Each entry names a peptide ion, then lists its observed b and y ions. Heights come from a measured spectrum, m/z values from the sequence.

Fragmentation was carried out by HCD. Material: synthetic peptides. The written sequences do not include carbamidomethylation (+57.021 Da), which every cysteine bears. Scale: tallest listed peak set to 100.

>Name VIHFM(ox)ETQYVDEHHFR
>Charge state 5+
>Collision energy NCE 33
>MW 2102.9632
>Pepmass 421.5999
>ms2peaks
(175.119; 47) y1+,(213.160; 5) b2+,
(230.127; 11) y3++,(298.656; 52) y4++,
(322.187; 54) y2+,(322.665; 9) b5++,
(350.219; 28) b3+,(363.178; 25) y5++,
(368.174; 14) y8+++,(387.186; 10) b6++,
(420.691; 95) y6++,(437.710; 16) b7++,
(459.246; 100) y3+,(470.225; 48) y7++,
(497.287; 13) b4+,(551.757; 12) y8++,
(596.305; 32) y4+,(644.323; 17) b5+,
(725.348; 13) y5+,(773.365; 17) b6+,
(823.369; 2) b13++,(840.375; 24) y6+,
(874.413; 7) b7+,(939.443; 6) y7+,
(1002.471; 6) b8+
//

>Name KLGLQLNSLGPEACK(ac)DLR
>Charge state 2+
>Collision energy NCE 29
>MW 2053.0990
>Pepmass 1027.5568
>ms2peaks
(175.119; 19) y1+,(288.203; 61) y2+,
(412.292; 7) b4+,(540.350; 7) b5+,
(653.434; 14) b6+,(733.366; 7) y5+,
(767.477; 6) b7+,(804.403; 21) y6+,
(854.509; 5) b8+,(967.594; 26) b9+,
(1024.615; 8) b10+,(1030.499; 44) y8+,
(1087.520; 100) y9+,(1200.604; 37) y10+,
(1287.636; 36) y11+,(1401.679; 53) y12+,
(1514.763; 38) y13+,(1642.822; 19) y14+,
(1812.927; 6) y16+
//

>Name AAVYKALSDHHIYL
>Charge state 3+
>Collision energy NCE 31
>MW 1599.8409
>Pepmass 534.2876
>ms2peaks
(132.102; 35) y1+,(143.081; 38) b2+,
(242.150; 17) b3+,(295.165; 57) y2+,
(341.687; 2) y5++,(405.213; 3) b4+,
(408.249; 2) y3+,(442.717; 3) y7++,
(528.777; 4) b10++,(534.777; 6) y9++,
(545.308; 7) y4+,(597.307; 100) b11++,
(598.825; 15) y10++,(604.345; 13) b6+,
(653.849; 70) b12++,(680.356; 38) y11++,
(682.367; 9) y5+,(717.429; 4) b7+,
(729.891; 38) y12++,(735.380; 23) b13++,
(765.409; 14) y13++,(797.394; 2) y6+,
(884.426; 9) y7+,(919.488; 4) b9+,
(997.510; 6) y8+,(1056.547; 16) b10+,
(1068.547; 11) y9+,(1196.642; 3) y10+
//

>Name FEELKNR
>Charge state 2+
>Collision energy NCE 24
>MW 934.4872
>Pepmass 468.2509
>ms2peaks
(175.119; 5) y1+,(265.674; 3) y4++,
(277.118; 57) b2+,(289.162; 11) y2+,
(330.195; 31) y5++,(394.717; 42) y6++,
(406.161; 26) b3+,(417.257; 31) y3+,
(519.245; 5) b4+,(530.341; 41) y4+,
(659.383; 100) y5+,(788.426; 16) y6+
//

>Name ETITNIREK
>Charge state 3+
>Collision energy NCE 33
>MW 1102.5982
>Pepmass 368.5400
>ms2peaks
(147.113; 20) y1+,(231.098; 2) b2+,
(273.174; 8) y4++,(276.155; 5) y2+,
(330.195; 25) y5++,(380.719; 82) y6++,
(432.257; 38) y3+,(437.261; 11) y7++,
(545.341; 71) y4+,(659.383; 87) y5+,
(672.356; 2) b6+,(760.431; 100) y6+
//

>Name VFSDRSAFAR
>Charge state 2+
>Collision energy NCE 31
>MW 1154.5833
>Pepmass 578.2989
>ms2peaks
(175.119; 60) y1+,(354.201; 100) y6++,
(551.294; 20) y5+,(981.479; 40) b9+
//

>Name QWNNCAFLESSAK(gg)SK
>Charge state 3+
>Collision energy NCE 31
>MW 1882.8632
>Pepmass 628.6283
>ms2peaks
(147.113; 9) y1+,(234.145; 12) y2+,
(361.196; 5) y6++,(429.188; 2) b3+,
(476.283; 26) y3+,(482.259; 3) y8++,
(543.231; 6) b4+,(547.320; 28) y4+,
(634.352; 40) y5+,(703.262; 9) b5+,
(721.384; 100) y6+,(774.299; 39) b6+,
(850.427; 84) y7+,(921.367; 24) b7+,
(963.511; 38) y8+,(1034.451; 3) b8+,
(1110.579; 14) y9+
//